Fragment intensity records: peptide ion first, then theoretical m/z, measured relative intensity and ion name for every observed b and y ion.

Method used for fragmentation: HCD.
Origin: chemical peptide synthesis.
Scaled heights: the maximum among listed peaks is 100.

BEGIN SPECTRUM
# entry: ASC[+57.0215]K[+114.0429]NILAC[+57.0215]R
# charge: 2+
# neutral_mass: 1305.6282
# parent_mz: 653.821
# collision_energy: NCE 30
159.08 / 4 b2; 175.12 / 21 y1
335.15 / 37 y2; 406.19 / 91 y3
494.77 / 11 y7²⁺; 519.27 / 95 y4
566.77 / 4 b9²⁺; 574.79 / 56 y8²⁺
618.30 / 22 y9²⁺; 632.35 / 43 y5
675.29 / 5 b5; 746.40 / 100 y6
788.37 / 15 b6; 901.46 / 10 b7
972.49 / 7 b8; 988.54 / 37 y7
1148.57 / 9 y8
END SPECTRUM

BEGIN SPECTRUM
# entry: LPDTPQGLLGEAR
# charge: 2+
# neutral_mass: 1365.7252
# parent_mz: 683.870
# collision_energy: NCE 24
175.12 / 3 y1; 211.14 / 9 b2
246.16 / 19 y2; 326.17 / 12 b3
375.20 / 2 y3; 427.22 / 42 b4
432.22 / 11 y4; 470.76 / 23 y9²⁺
521.29 / 9 y10²⁺; 545.30 / 11 y5
578.80 / 2 y11²⁺; 627.33 / 100 y12²⁺
652.33 / 6 b6; 658.39 / 3 y6
709.35 / 2 b7; 715.41 / 12 y7
822.44 / 5 b8; 843.47 / 4 y8
935.52 / 3 b9; 940.52 / 67 y9
1041.57 / 9 y10; 1121.58 / 7 b11
1156.60 / 15 y11; 1253.65 / 2 y12
END SPECTRUM

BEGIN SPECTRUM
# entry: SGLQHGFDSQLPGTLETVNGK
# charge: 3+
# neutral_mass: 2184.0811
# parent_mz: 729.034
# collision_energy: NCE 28
147.11 / 10 y1; 204.13 / 6 y2
258.14 / 3 b3; 318.18 / 7 y3
417.25 / 3 y4; 421.69 / 9 b8²⁺
465.21 / 12 b9²⁺; 508.27 / 74 y10²⁺
518.29 / 12 y5; 529.24 / 14 b10²⁺
564.82 / 9 y11²⁺; 585.78 / 8 b11²⁺
647.34 / 14 y6; 727.35 / 6 b7
760.42 / 9 y7; 842.38 / 18 b8
861.47 / 10 y8; 918.49 / 21 y9
929.41 / 9 b9; 1015.54 / 100 y10
1057.47 / 45 b10; 1128.63 / 4 y11
1170.55 / 43 b11
END SPECTRUM

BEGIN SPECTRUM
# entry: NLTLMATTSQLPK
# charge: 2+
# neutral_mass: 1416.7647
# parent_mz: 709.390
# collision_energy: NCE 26
147.11 / 31 y1; 228.13 / 74 b2
244.17 / 45 y2; 329.18 / 25 b3
357.25 / 7 y3; 442.27 / 8 b4
572.34 / 11 y5; 573.31 / 9 b5
644.34 / 10 b6; 652.37 / 22 y12²⁺
673.39 / 11 y6; 774.44 / 42 y7
845.47 / 78 y8; 976.51 / 100 y9
1089.60 / 75 y10; 1190.64 / 78 y11
END SPECTRUM

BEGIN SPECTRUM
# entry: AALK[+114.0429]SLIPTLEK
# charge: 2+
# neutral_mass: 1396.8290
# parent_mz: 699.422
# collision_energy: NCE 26
143.08 / 2 b2; 147.11 / 5 y1
256.17 / 5 b3; 276.16 / 6 y2
389.24 / 4 y3; 490.29 / 1 y4
498.30 / 32 b4; 571.84 / 36 y9²⁺
585.34 / 8 b5; 587.34 / 100 y5
628.38 / 67 y10²⁺; 663.90 / 6 y11²⁺
698.42 / 13 b6; 700.42 / 23 y6
811.50 / 48 b7; 813.51 / 16 y7
900.54 / 67 y8; 908.56 / 1 b8
1009.60 / 1 b9; 1122.69 / 3 b10
1142.68 / 12 y9; 1251.73 / 3 b11
1255.76 / 2 y10
END SPECTRUM

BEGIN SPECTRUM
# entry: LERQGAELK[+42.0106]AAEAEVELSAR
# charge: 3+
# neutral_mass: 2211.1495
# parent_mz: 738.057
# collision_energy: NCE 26
175.12 / 6 y1; 243.13 / 5 b2
246.16 / 9 y2; 333.19 / 23 y3
337.70 / 4 y6²⁺; 392.70 / 2 b7²⁺
399.24 / 7 b3; 446.27 / 28 y4
449.24 / 2 b8²⁺; 527.29 / 2 b4
534.30 / 56 b9²⁺; 569.81 / 57 b10²⁺
575.31 / 46 y5; 584.32 / 2 b5
605.33 / 38 b11²⁺; 655.35 / 13 b6
658.35 / 5 y12²⁺; 669.85 / 29 b12²⁺
674.38 / 56 y6; 705.37 / 16 b13²⁺
769.89 / 12 b14²⁺; 784.39 / 33 b7
803.43 / 79 y7; 819.43 / 7 b15²⁺
874.46 / 100 y8; 883.95 / 5 b16²⁺
897.48 / 32 b8; 940.49 / 2 b17²⁺
985.52 / 25 y18²⁺; 1003.51 / 85 y9
1067.58 / 34 b9; 1074.54 / 77 y10
1138.62 / 27 b10; 1145.58 / 70 y11
1209.66 / 14 b11; 1315.69 / 8 y12
1338.70 / 6 b12; 1409.74 / 3 b13
END SPECTRUM

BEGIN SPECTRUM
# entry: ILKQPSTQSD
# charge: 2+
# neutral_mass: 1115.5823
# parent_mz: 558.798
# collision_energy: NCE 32
134.04 / 21 y1; 221.08 / 52 y2
227.18 / 33 b2; 349.14 / 8 y3
355.27 / 5 b3; 450.18 / 4 y4
483.33 / 39 b4; 634.27 / 89 y6
762.33 / 8 y7; 768.46 / 10 b7
890.42 / 100 y8; 896.52 / 9 b8
1003.51 / 40 y9
END SPECTRUM

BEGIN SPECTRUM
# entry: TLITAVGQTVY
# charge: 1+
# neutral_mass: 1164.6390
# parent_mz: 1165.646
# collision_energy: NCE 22
328.22 / 2 b3; 382.20 / 2 y3
429.27 / 4 b4; 500.31 / 38 b5
510.26 / 7 y4; 567.28 / 12 y5
599.38 / 100 b6; 656.40 / 18 b7
666.35 / 30 y6; 737.38 / 20 y7
784.46 / 66 b8; 838.43 / 21 y8
885.50 / 95 b9; 951.51 / 11 y9
984.57 / 73 b10
END SPECTRUM

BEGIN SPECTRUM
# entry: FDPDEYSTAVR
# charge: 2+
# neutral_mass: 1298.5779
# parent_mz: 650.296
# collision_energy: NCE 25
263.10 / 6 b2; 446.27 / 1 y4
519.25 / 100 y9²⁺; 533.30 / 5 y5
576.76 / 4 y10²⁺; 604.22 / 1 b5
696.37 / 6 y6; 825.41 / 4 y7
940.44 / 4 y8; 1037.49 / 13 y9
END SPECTRUM

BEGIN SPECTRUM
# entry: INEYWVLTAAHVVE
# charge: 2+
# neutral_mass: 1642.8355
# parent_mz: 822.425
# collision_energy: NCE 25
148.06 / 36 y1; 228.13 / 64 b2
247.13 / 9 y2; 357.18 / 100 b3
483.26 / 27 y4; 520.24 / 36 b4
554.29 / 27 y5; 625.33 / 45 y6
649.83 / 36 b11²⁺; 699.36 / 36 b12²⁺
706.32 / 36 b5; 726.38 / 91 y7
805.39 / 55 b6; 839.46 / 100 y8
938.53 / 100 y9; 1287.67 / 36 y11
1416.72 / 27 y12
END SPECTRUM

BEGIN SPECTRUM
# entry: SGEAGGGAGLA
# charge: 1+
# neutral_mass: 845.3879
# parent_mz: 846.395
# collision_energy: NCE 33
345.14 / 14 b4; 388.22 / 13 y5
445.24 / 24 y6; 459.18 / 13 b6
502.26 / 38 y7; 516.20 / 38 b7
573.30 / 24 y8; 587.24 / 62 b8
644.26 / 79 b9; 757.35 / 100 b10
END SPECTRUM

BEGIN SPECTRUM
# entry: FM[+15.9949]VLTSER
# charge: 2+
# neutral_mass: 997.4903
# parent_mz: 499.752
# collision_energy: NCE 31
175.12 / 8 y1; 295.11 / 44 b2
304.16 / 1 y2; 391.19 / 7 y3
394.18 / 12 b3; 426.22 / 4 y7²⁺
492.24 / 31 y4; 507.26 / 1 b4
605.33 / 51 y5; 695.34 / 3 b6
704.39 / 100 y6; 851.43 / 8 y7
END SPECTRUM

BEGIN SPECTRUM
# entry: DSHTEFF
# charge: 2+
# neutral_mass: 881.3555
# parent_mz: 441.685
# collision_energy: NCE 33
166.09 / 100 y1; 285.61 / 1 b5²⁺
313.15 / 8 y2; 340.13 / 19 b3
441.17 / 16 b4; 570.22 / 30 b5
717.28 / 6 b6
END SPECTRUM

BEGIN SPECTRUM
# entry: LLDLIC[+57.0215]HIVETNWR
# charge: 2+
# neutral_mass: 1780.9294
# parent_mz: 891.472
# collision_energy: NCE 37
175.12 / 13 y1; 227.18 / 23 b2
342.20 / 100 b3; 361.20 / 5 y2
455.29 / 18 b4; 475.24 / 5 y3
527.78 / 5 y8²⁺; 568.37 / 2 b5
576.29 / 26 y4; 607.79 / 7 y9²⁺
664.33 / 2 y10²⁺; 705.33 / 16 y5
778.39 / 3 y12²⁺; 804.40 / 51 y6
865.46 / 10 b7; 917.48 / 45 y7
978.54 / 4 b8; 1054.54 / 38 y8
1214.57 / 59 y9; 1327.66 / 19 y10
END SPECTRUM